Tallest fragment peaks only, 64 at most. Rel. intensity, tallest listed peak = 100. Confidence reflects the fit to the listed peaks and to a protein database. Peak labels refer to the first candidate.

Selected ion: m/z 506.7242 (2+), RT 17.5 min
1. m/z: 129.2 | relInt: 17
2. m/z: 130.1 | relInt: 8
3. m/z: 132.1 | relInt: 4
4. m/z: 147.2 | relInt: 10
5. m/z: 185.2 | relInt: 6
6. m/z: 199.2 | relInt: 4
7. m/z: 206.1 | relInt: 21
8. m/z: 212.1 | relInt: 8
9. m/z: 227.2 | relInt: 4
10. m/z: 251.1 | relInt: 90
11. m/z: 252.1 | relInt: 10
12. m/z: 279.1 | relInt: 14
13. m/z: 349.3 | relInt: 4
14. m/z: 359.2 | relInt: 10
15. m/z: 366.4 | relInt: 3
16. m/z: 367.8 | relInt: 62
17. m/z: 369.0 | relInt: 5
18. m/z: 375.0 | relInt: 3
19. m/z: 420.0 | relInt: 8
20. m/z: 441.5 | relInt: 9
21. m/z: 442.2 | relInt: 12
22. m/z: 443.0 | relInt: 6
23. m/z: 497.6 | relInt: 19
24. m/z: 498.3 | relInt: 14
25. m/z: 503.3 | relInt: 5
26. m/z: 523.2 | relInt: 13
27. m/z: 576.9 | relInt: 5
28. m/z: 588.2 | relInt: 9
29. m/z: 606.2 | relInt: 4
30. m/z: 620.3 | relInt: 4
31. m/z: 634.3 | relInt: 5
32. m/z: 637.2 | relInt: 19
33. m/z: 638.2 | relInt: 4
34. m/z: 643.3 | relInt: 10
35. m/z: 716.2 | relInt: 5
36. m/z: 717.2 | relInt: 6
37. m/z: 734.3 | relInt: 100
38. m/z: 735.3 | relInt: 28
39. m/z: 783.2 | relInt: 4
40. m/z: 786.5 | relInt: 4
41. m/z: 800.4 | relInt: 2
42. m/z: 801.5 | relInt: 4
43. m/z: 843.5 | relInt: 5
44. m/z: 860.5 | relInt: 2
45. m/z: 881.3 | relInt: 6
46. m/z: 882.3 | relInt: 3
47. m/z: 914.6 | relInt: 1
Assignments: 147.2 (y1); 349.3 (y3); 523.2 (y5); 637.2 (y6); 734.3 (y7); 367.8 (y7++); 881.3 (y8); 441.5 (y8++); 279.1 (b2); 620.3 (y6-NH3); 716.2 (y7-H2O); 717.2 (y7-NH3); 251.1 (a2); 497.6 (precursor-H2O++); 638.2 (y6 isotope); 735.3 (y7 isotope); 882.3 (y8 isotope)
Top hit: MFPNSSSDK - confident
PTMs: none
Elemental formula: C42H65N11O16S
Calculated monoisotopic mass: 1011.4331 Da
Precursor mass error: +0.7 ppm
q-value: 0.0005
From protein: SLIT-ROBO Rho GTPase-activating protein 3 (Srgap3, Q812A2)
Position in protein: 1087-1095
Stretches of unproven order: S7-D8

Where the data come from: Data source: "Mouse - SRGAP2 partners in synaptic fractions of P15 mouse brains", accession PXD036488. The sample was taken from Mus musculus. Recorded for this sample: strain: Swiss; material: brain synaptic membrane fraction; time: postnatal day 15; extract: co-immunoprecipitation, on-bead tryptic digest. The protein sample was treated with trypsin for digestion. Mass spectrometer Orbitrap Fusion, fragmentation HCD. Fragments were measured at unit resolution, so match them within 0.5 m/z.